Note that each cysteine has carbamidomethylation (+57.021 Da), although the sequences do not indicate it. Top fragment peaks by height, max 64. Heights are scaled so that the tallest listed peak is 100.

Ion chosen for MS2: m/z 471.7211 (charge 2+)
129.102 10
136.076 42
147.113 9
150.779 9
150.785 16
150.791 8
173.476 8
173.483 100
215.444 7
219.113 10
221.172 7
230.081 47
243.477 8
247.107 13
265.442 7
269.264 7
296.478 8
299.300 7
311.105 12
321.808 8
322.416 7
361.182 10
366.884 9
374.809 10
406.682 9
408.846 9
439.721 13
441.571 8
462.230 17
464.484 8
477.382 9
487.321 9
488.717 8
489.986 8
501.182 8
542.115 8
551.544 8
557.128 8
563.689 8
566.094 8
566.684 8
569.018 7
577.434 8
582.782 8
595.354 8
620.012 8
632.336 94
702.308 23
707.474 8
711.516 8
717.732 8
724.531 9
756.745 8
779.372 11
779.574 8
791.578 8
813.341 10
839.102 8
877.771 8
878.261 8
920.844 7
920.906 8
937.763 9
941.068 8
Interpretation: YM[Oxidation]GLTGER
Reliability: 99%
Could also be: none
Modified residues: oxidation on M2; Chemical formula: C39H63N11O14S; Precursor error: -0.0 ppm; Explained intensity: 26%; Bonds covered: 4 of 7; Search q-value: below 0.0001; From protein: 3-hydroxyisobutyryl-CoA hydrolase (CHLRE_06g278215v5, A8J8Y6); Organism: Chlamydomonas reinhardtii; Measured neutral mass: 941.428 Da; Order not fixed by the main ion series: G3-L4, G6-R8
Peak labels: 632.336 -> y6; 136.076 -> imm. Y; 462.230 -> y4; 247.107 -> b2-CH4SO; 439.721 -> precursor-CH4SO++; 311.105 -> b2; 779.372 -> y7; 361.182 -> y3

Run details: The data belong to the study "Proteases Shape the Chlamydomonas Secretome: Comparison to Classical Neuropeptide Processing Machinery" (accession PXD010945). Taxon: Chlamydomonas reinhardtii. Experimental condition: material: soluble secretome of mating gametes; extract: SDS-PAGE gel slice, tryptic digest. Proteolysis: trypsin. Instrument: Orbitrap Fusion, HCD.